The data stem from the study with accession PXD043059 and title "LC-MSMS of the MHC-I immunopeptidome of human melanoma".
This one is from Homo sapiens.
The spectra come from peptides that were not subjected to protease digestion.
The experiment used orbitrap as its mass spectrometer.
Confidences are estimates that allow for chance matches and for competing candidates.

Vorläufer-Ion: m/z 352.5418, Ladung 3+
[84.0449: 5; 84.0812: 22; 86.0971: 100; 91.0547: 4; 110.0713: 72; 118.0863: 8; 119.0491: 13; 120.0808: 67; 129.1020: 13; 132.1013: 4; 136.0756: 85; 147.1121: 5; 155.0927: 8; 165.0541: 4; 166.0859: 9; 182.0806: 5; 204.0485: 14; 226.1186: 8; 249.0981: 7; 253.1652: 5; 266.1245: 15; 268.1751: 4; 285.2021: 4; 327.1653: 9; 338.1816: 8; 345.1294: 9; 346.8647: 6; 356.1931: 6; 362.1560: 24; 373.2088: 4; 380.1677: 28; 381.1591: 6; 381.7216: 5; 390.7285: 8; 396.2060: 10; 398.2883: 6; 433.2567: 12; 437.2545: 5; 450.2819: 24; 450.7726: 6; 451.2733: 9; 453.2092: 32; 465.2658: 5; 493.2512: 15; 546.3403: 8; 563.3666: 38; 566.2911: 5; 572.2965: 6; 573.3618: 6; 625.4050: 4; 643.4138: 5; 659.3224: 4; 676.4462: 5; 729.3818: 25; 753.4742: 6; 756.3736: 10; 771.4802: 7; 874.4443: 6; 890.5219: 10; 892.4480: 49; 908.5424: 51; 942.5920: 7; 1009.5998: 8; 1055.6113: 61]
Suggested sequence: HQNLIRKF, probability 99%
Molecular formula: C48H78N16O11
Monoisotopic mass: 1054.6036 Da
Precursor error: -0.0 ppm
Precursor neutral mass: 1054.604 Da
Stretches of unproven order: H1-Q2
Explained peaks: imm(Q-NH3) 84.0449, imm(K-NH3) 84.0812, imm(L/I) 86.0971, imm(H) 110.0713, imm(F) 120.0808, y(1) 166.0859, b(2)-NH3 249.0981, b(2) 266.1245, int RK 285.2021, prec-NH3³⁺ 346.8647, int QNL 356.1931, b(3)-H2O 362.1560, b(6)-NH3²⁺ 373.2088, b(3) 380.1677, b(6)²⁺ 381.7216, int IRK 398.2883, y(3)-NH3 433.2567, b(7)-NH3²⁺ 437.2545, y(3) 450.2819, b(4) 493.2512, y(4)-NH3 546.3403, y(4) 563.3666, y(5) 676.4462, prec 1055.6113